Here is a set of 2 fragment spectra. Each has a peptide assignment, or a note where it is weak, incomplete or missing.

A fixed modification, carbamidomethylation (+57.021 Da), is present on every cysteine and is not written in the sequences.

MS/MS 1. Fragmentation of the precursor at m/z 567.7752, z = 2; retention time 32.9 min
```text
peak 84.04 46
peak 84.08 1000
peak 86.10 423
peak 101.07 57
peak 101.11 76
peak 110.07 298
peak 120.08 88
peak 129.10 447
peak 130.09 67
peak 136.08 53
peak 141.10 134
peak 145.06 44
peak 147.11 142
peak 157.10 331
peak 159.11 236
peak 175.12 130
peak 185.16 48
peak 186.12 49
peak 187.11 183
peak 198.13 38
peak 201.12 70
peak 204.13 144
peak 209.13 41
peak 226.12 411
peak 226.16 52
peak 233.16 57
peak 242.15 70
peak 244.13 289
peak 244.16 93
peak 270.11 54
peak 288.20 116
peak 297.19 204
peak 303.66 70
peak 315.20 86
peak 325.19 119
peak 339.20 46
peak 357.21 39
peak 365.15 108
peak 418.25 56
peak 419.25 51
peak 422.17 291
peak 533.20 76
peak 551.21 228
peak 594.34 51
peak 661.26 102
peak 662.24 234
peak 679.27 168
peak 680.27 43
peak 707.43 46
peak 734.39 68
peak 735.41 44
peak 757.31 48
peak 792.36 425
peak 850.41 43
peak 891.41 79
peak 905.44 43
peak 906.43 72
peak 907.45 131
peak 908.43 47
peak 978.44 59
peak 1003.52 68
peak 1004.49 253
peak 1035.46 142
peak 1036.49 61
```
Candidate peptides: none found

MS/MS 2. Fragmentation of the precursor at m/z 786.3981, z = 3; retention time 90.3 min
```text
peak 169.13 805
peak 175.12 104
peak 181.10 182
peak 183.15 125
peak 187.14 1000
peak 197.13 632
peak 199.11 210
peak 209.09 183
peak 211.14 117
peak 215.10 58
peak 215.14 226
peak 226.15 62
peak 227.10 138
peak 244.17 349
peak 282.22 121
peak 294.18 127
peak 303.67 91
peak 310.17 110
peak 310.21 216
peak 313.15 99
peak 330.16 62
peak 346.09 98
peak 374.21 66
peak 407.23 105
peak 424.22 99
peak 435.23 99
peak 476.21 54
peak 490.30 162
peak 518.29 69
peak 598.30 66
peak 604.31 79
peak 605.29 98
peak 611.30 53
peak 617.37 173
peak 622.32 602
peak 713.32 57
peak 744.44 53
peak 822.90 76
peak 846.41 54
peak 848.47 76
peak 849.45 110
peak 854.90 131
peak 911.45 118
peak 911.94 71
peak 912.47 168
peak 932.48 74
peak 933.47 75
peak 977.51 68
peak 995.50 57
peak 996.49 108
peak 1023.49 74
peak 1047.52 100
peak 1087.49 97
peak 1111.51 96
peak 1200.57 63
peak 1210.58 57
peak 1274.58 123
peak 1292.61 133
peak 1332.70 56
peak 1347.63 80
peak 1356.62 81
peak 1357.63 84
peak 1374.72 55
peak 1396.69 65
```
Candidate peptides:
1. EPIPVLPTVHYN[Deamidated]M[Oxidation]GGIPTNYK: 0.99
Fragment annotation: a2 = 199.11 | b2-18 = 209.09 | b2 = 227.10 | y2 = 310.17 | internal IPV = 310.21 | internal PTN = 313.15 | y3 = 424.22 | internal PTVH = 435.23 | internal PTNY = 476.21 | b5-18 = 518.29 | internal PTVHY = 598.30 | y5-18 = 604.31 | y5-17 = 605.29 | y5 = 622.32 | internal PTVHYN[Deamidated] = 713.32 | y15-64^2+ = 822.90 | y8 = 849.45 | y15^2+ = 854.90 | y16^2+ = 911.45 | y9-64 = 932.48 | y9 = 996.49 | y10 = 1111.51 | y11-64 = 1210.58 | y11 = 1274.58 | y12-64 = 1347.63

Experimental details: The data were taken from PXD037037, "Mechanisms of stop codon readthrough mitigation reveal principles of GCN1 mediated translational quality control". The study covers Caenorhabditis elegans and Homo sapiens. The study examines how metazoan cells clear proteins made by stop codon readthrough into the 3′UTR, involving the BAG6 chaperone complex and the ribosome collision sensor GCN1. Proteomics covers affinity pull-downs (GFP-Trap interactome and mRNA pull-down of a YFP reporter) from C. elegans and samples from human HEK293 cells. Digestion: trypsin. Instrument: Q Exactive HF, HCD.